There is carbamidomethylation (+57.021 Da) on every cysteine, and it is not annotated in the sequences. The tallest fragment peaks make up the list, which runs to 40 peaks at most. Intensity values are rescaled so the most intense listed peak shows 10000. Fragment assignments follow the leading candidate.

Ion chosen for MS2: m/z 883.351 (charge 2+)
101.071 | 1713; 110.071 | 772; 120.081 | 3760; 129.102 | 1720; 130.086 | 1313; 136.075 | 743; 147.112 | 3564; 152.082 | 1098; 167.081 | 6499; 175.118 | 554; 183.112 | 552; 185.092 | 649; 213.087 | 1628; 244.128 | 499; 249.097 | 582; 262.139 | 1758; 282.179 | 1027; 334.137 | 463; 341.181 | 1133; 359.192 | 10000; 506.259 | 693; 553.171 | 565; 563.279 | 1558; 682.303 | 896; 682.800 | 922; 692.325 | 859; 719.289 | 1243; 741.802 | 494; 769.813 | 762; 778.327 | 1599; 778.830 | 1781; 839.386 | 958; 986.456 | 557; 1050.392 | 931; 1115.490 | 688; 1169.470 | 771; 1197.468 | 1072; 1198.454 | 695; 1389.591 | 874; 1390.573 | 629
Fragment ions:
147.112,y1
262.139,y2
359.192,y3
506.259,y4
563.279,y5
692.325,y6
839.386,y7
986.456,y8
1115.490,y9
129.102,y1-18
130.086,y1-17
244.128,y2-18
341.181,y3-18
185.092,internal PD-28
213.087,internal PD
334.137,internal FEG
120.081,imm F
Candidate: (+43.01)-AMMCNEFFEGFPDK
Match confidence: firm
Chemical formula: C77H108N18O24S3; Calculated monoisotopic mass: 1764.6946 Da; Protein: Protein S100-A4 (S100A4, P26447); Location: 83-96; Protein's organism: Homo sapiens; Stretches of unproven order: A1-N5

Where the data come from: Taxon: Homo sapiens. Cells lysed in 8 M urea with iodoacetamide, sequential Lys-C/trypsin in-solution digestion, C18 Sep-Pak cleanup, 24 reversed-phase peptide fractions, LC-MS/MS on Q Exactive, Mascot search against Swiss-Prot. Conditions of this sample: run type: fraction series; strain: MHCC97H; material: cells; health: hepatocellular carcinoma; method: Q Exactive, data-dependent LC-MS/MS. Fragmentation type: HCD.